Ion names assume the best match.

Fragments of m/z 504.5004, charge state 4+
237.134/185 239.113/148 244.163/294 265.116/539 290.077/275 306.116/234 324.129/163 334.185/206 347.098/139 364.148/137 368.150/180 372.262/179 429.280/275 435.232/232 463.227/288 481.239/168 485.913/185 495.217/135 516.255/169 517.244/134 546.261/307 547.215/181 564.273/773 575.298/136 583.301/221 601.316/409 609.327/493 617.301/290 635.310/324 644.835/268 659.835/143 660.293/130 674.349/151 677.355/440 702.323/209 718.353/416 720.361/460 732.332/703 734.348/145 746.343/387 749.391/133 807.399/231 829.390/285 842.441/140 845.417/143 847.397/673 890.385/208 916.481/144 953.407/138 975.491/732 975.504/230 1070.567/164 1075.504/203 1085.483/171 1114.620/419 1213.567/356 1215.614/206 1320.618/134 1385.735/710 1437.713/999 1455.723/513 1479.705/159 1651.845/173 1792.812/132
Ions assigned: 244.163 y2; 372.262 y3; 429.280 y4; 718.353 y6; 847.397 y7; 975.491 y8; 659.835 y11 2+; 1455.723 y12; 485.913 y12 3+; 1651.845 y14; 364.148 b3; 829.390 y7-H2O; 1070.567 y9-H2O; 1437.713 y12-H2O; 265.116 a2; 334.185 int. PVH; 435.232 int. PVHT; 481.239 int. HTEI; 547.215 int. KEC[+57.0215]E; 564.273 int. PVHTE; 677.355 int. PVHTEI
ID: YEAPVHTEIKEC[+57.0215]EGKPK, probability 0.99
Elemental formula: C88H139N23O29S; Error: -5.2 ppm; Bonds covered: 9 of 16; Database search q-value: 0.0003; Protein match: WAP four-disulfide core domain 10 (Wfdc10, Q09TK5); Species: Mus musculus; Precursor neutral mass: 2013.972 Da; Residues whose order the peaks leave open: Y1-A3, P4-V5, T7-I9, C12-E13, P16-K17

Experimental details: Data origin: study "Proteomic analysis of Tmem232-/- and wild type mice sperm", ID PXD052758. This one is from Mus musculus. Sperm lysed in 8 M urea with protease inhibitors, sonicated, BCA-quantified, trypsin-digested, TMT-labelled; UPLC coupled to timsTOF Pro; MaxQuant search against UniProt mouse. Sample conditions: material: sperm from caudal epididymis; time: 8 weeks old; multiplexed genotypes: Tmem232 knockout and wild type. Digestion protease: trypsin. What were the spectra measured on? timsTOF Pro. Fragments with a clear isotope pattern were recalculated as singly charged ions.